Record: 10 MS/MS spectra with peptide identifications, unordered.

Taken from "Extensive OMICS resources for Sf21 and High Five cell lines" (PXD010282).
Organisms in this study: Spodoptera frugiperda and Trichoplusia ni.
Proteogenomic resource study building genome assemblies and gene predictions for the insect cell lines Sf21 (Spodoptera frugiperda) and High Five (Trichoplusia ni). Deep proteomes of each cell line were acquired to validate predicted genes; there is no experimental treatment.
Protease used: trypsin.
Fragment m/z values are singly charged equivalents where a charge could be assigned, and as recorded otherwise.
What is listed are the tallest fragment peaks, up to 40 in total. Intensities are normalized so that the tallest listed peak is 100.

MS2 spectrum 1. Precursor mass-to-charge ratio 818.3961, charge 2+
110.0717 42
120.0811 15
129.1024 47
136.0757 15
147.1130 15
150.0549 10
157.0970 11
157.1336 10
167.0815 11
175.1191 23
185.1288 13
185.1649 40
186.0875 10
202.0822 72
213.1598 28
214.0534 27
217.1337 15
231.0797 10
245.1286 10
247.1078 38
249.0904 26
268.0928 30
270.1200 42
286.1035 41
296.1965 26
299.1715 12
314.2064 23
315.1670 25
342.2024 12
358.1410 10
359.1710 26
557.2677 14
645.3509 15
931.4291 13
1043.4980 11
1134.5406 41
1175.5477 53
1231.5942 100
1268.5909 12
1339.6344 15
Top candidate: LVTM[Oxidation]PFNPYSSLHN
ID confidence: probable
Runners-up: nothing close
Theoretical neutral mass: 1634.7763 Da
Observed mass: 1634.778 Da
Order not shown by the fragments: L1-V2, P5-F6, N7-Y9, S10-L12, H13-N14
Peaks accounted for:
m/z 110.0717: H immonium
m/z 120.0811: F immonium
m/z 136.0757: Y immonium
m/z 185.1649: a(2)+
m/z 213.1598: b(2)+
m/z 270.1200: y(2)+
m/z 296.1965: b(3)-H2O+
m/z 314.2064: b(3)+
m/z 359.1710: int PFN
m/z 557.2677: y(5)+
m/z 931.4291: y(8)+
m/z 1175.5477: y(10)+

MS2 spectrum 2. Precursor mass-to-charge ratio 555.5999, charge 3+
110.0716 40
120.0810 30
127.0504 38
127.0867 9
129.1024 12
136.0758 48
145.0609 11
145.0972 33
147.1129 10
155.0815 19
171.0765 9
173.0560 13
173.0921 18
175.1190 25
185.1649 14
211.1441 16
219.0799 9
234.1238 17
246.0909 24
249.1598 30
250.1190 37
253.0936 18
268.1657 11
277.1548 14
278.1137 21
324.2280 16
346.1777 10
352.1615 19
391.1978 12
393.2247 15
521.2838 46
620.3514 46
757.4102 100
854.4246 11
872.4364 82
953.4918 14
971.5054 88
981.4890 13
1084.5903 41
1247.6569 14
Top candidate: GDMNYIVDHVQFAR
ID confidence: confident
Runners-up: nothing close
Theoretical neutral mass: 1663.7777 Da
Observed mass: 1663.778 Da
Order not shown by the fragments: G1-D2, M3-N4, F12-A13
Peaks accounted for:
m/z 110.0716: H immonium
m/z 120.0810: F immonium
m/z 136.0758: Y immonium
m/z 145.0609: a(2)+
m/z 173.0560: b(2)+
m/z 175.1190: y(1)+
m/z 246.0909: int MN
m/z 249.1598: int YI-CO
m/z 250.1190: int NY-CO
m/z 253.0936: int DH
m/z 277.1548: int YI
m/z 278.1137: int NY
m/z 352.1615: int VDH
m/z 391.1978: int NYI
m/z 393.2247: y(3)+
m/z 521.2838: y(4)+
m/z 620.3514: y(5)+
m/z 757.4102: y(6)+
m/z 854.4246: y(7)-H2O+
m/z 872.4364: y(7)+
m/z 953.4918: y(8)-H2O+
m/z 971.5054: y(8)+
m/z 1084.5903: y(9)+
m/z 1247.6569: y(10)+

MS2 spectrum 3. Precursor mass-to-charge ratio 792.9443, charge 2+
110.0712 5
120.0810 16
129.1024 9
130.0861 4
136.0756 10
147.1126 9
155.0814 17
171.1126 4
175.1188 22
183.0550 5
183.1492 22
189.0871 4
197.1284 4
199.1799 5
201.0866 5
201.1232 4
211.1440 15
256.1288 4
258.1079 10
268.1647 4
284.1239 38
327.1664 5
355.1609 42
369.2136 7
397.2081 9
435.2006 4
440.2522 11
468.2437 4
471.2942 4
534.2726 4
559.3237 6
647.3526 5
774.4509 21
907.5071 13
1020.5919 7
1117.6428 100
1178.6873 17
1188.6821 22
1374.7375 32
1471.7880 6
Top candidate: LPGEAPLIFLVMER
ID confidence: confident
Runners-up: nothing close
Theoretical neutral mass: 1583.8745 Da
Observed mass: 1583.874 Da
Order not shown by the fragments: I8-F9, M12-E13
Peaks accounted for:
m/z 120.0810: F immonium
m/z 155.0814: int PG
m/z 175.1188: y(1)+
m/z 183.1492: a(2)+
m/z 201.0866: int EA
m/z 211.1440: b(2)+
m/z 258.1079: int GEA
m/z 268.1647: b(3)+
m/z 284.1239: int PGE
m/z 355.1609: int PGEA
m/z 369.2136: a(4)+
m/z 397.2081: b(4)+
m/z 435.2006: y(3)+
m/z 440.2522: a(5)+
m/z 468.2437: b(5)+
m/z 471.2942: int PLIF
m/z 534.2726: y(4)+
m/z 559.3237: y(9)++
m/z 647.3526: y(5)+
m/z 907.5071: y(7)+
m/z 1020.5919: y(8)+
m/z 1117.6428: y(9)+
m/z 1188.6821: y(10)+
m/z 1374.7375: y(12)+
m/z 1471.7880: y(13)+

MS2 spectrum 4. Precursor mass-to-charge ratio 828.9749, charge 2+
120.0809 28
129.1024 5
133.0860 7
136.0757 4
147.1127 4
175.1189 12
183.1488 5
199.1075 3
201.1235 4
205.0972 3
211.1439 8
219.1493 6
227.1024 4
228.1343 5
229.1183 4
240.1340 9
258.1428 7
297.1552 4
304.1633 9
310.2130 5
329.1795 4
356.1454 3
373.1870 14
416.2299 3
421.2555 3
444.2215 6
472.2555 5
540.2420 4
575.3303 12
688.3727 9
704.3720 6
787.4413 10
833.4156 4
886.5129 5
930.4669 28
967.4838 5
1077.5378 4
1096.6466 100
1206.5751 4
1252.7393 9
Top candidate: ASVFGVPLVVGALGGTGR
ID confidence: probable
Runners-up: nothing close
Theoretical neutral mass: 1655.9359 Da
Observed mass: 1655.935 Da
Order not shown by the fragments: A1-V3, G5-V6, P7-L8, G11-G17
Peaks accounted for:
m/z 120.0809: F immonium
m/z 175.1189: y(1)+
m/z 183.1488: int PL-CO
m/z 205.0972: int FG
m/z 211.1439: int PL
m/z 228.1343: int VGA
m/z 240.1340: b(3)-H2O+
m/z 258.1428: b(3)+
m/z 304.1633: int VFG
m/z 310.2130: int VPL
m/z 329.1795: int LGGT
m/z 373.1870: y(4)-NH3+
m/z 444.2215: b(5)-H2O+
m/z 688.3727: y(8)+
m/z 787.4413: y(9)+
m/z 886.5129: y(10)+
m/z 1096.6466: y(12)+
m/z 1252.7393: y(14)+

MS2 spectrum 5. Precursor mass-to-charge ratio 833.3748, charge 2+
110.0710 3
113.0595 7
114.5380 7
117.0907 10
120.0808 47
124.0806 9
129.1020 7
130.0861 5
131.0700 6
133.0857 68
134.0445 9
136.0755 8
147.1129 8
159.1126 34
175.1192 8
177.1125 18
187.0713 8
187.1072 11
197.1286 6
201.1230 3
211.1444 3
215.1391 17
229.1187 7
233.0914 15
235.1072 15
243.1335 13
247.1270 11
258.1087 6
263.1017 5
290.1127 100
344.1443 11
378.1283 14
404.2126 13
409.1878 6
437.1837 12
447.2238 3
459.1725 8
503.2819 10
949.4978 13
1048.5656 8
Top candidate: DFDLDDIDDIIELD
ID confidence: probable
Runners-up: nothing close
Theoretical neutral mass: 1664.7305 Da
Observed mass: 1664.735 Da
Order not shown by the fragments: D1-F2, L4-E12
Peaks accounted for:
m/z 120.0808: F immonium
m/z 134.0445: y(1)+
m/z 229.1187: y(2)-H2O+
m/z 235.1072: a(2)+
m/z 247.1270: y(2)+
m/z 263.1017: b(2)+
m/z 378.1283: b(3)+

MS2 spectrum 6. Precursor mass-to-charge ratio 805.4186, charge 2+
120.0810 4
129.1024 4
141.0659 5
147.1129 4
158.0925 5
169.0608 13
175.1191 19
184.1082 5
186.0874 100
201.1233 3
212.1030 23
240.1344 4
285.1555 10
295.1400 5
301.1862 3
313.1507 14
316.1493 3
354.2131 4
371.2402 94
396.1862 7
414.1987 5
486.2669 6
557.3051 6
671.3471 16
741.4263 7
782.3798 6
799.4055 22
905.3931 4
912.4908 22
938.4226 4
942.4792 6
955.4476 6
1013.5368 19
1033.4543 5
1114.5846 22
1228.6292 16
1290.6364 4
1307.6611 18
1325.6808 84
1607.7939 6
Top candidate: ANVPNTTLQNADPVR
ID confidence: confident
Runners-up: nothing close
Theoretical neutral mass: 1608.8220 Da
Observed mass: 1608.823 Da
Order not shown by the fragments: A1-N2, P13-V14
Peaks accounted for:
m/z 158.0925: a(2)+
m/z 169.0608: b(2)-NH3+
m/z 175.1191: y(1)+
m/z 184.1082: int PN-CO
m/z 186.0874: b(2)+
m/z 212.1030: int PN
m/z 285.1555: b(3)+
m/z 295.1400: int PNT-H2O
m/z 313.1507: int PNT
m/z 354.2131: y(3)-NH3+
m/z 371.2402: y(3)+
m/z 414.1987: int PNTT
m/z 486.2669: y(4)+
m/z 557.3051: y(5)+
m/z 671.3471: y(6)+
m/z 782.3798: y(7)-NH3+
m/z 799.4055: y(7)+
m/z 912.4908: y(8)+
m/z 1013.5368: y(9)+
m/z 1114.5846: y(10)+
m/z 1228.6292: y(11)+
m/z 1307.6611: y(12)-H2O+
m/z 1325.6808: y(12)+

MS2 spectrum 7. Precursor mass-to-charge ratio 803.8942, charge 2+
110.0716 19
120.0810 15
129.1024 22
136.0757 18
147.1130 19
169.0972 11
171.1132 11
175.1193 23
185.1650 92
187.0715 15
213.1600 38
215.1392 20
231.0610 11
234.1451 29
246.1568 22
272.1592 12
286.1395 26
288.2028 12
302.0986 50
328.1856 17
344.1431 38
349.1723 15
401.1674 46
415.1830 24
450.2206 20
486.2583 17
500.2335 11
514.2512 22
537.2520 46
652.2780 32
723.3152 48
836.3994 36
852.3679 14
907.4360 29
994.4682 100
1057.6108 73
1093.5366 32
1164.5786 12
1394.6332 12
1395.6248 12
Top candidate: VLDDAVSALADSTDSK
ID confidence: confident
Runners-up: nothing close
Theoretical neutral mass: 1605.7734 Da
Observed mass: 1605.774 Da
Order not shown by the fragments: V1-L2
Peaks accounted for:
m/z 129.1024: y(1)-H2O+
m/z 147.1130: y(1)+
m/z 171.1132: int AV
m/z 185.1650: a(2)+
m/z 187.0715: int DA
m/z 213.1600: b(2)+
m/z 231.0610: int DD
m/z 234.1451: y(2)+
m/z 272.1592: int SAL
m/z 286.1395: int DAV
m/z 302.0986: int DDA
m/z 328.1856: b(3)+
m/z 344.1431: int LDD
m/z 349.1723: y(3)+
m/z 401.1674: int DDAV
m/z 415.1830: int LDDA
m/z 450.2206: y(4)+
m/z 486.2583: a(5)+
m/z 514.2512: b(5)+
m/z 537.2520: y(5)+
m/z 652.2780: y(6)+
m/z 723.3152: y(7)+
m/z 836.3994: y(8)+
m/z 907.4360: y(9)+
m/z 994.4682: y(10)+
m/z 1093.5366: y(11)+
m/z 1164.5786: y(12)+
m/z 1394.6332: y(14)+
m/z 1395.6248: y(14)+ isotope

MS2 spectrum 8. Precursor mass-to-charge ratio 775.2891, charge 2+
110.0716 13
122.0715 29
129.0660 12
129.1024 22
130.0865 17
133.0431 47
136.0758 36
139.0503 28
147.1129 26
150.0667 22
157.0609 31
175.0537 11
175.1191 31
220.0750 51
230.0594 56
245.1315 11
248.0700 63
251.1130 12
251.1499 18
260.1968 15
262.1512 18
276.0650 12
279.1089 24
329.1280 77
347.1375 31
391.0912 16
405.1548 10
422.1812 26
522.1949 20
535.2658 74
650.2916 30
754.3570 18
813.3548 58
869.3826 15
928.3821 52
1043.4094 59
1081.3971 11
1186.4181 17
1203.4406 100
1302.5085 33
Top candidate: C[Carbamidomethyl]SVC[Carbamidomethyl]DDYDLC[Carbamidomethyl]SR
ID confidence: confident
Runners-up: nothing close
Theoretical neutral mass: 1548.5643 Da
Observed mass: 1548.564 Da
Order not shown by the fragments: C1-S2
Peaks accounted for:
m/z 133.0431: a(1)+
m/z 136.0758: Y immonium
m/z 175.1191: y(1)+
m/z 220.0750: a(2)+
m/z 230.0594: b(2)-H2O+
m/z 248.0700: b(2)+
m/z 262.1512: y(2)+
m/z 276.0650: int C[Carbamidomethyl]D
m/z 329.1280: b(3)-H2O+
m/z 347.1375: b(3)+
m/z 391.0912: int C[Carbamidomethyl]DD
m/z 405.1548: y(3)-NH3+
m/z 422.1812: y(3)+
m/z 535.2658: y(4)+
m/z 650.2916: y(5)+
m/z 813.3548: y(6)+
m/z 928.3821: y(7)+
m/z 1043.4094: y(8)+
m/z 1186.4181: y(9)-NH3+
m/z 1203.4406: y(9)+
m/z 1302.5085: y(10)+

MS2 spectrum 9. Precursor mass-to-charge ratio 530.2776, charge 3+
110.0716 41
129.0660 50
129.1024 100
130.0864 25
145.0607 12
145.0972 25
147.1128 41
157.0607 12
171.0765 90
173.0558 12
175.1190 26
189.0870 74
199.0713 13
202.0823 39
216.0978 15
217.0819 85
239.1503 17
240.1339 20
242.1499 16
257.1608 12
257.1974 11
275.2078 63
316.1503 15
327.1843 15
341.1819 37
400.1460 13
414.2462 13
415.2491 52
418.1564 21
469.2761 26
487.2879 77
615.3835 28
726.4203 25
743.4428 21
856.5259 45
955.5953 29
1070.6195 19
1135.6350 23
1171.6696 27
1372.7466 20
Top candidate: TDSNTDVIQKPDKK
ID confidence: confident
Runners-up: nothing close
Theoretical neutral mass: 1587.8104 Da
Observed mass: 1587.811 Da
Order not shown by the fragments: T1-D2, S3-N4, P11-D12
Peaks accounted for:
m/z 129.1024: y(1)-H2O+
m/z 130.0864: y(1)-NH3+
m/z 147.1128: y(1)+
m/z 189.0870: a(2)+
m/z 199.0713: b(2)-H2O+
m/z 202.0823: int SN
m/z 216.0978: int NT
m/z 217.0819: b(2)+
m/z 242.1499: int IQ
m/z 257.1608: int QK
m/z 257.1974: y(2)-H2O+
m/z 275.2078: y(2)+
m/z 316.1503: int TDV
m/z 341.1819: int KPD
m/z 400.1460: b(4)-H2O+
m/z 418.1564: b(4)+
m/z 469.2761: y(4)-H2O+
m/z 487.2879: y(4)+
m/z 615.3835: y(5)+
m/z 726.4203: y(6)-NH3+
m/z 743.4428: y(6)+
m/z 856.5259: y(7)+
m/z 955.5953: y(8)+
m/z 1070.6195: y(9)+
m/z 1171.6696: y(10)+
m/z 1372.7466: y(12)+

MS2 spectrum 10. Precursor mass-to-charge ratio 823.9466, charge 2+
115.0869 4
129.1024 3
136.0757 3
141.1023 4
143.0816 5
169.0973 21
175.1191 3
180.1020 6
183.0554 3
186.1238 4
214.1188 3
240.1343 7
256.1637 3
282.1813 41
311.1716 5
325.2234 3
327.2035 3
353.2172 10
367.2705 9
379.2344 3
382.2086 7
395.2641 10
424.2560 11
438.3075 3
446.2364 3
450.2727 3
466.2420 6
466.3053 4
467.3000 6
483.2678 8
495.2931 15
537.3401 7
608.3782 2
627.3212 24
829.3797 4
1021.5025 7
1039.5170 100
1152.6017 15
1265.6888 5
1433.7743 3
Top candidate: AAAPALIPLSDGSPPNR
ID confidence: confident
Runners-up: nothing close
Theoretical neutral mass: 1645.8788 Da
Observed mass: 1645.879 Da
Order not shown by the fragments: P8-L9, S10-D11, G12-S13, P14-N16
Peaks accounted for:
m/z 115.0869: a(2)+
m/z 141.1023: int AP-CO
m/z 143.0816: b(2)+
m/z 169.0973: int AP
m/z 175.1191: y(1)+
m/z 186.1238: a(3)+
m/z 214.1188: b(3)+
m/z 240.1343: int AAP
m/z 282.1813: int PAL
m/z 311.1716: b(4)+
m/z 353.2172: int APAL
m/z 382.2086: b(5)+
m/z 395.2641: int PALI
m/z 466.2420: y(4)-NH3+
m/z 467.3000: a(6)+
m/z 483.2678: y(4)+
m/z 495.2931: b(6)+
m/z 608.3782: b(7)+
m/z 627.3212: y(6)+
m/z 829.3797: y(8)+
m/z 1021.5025: y(10)-H2O+
m/z 1039.5170: y(10)+
m/z 1152.6017: y(11)+
m/z 1265.6888: y(12)+
m/z 1433.7743: y(14)+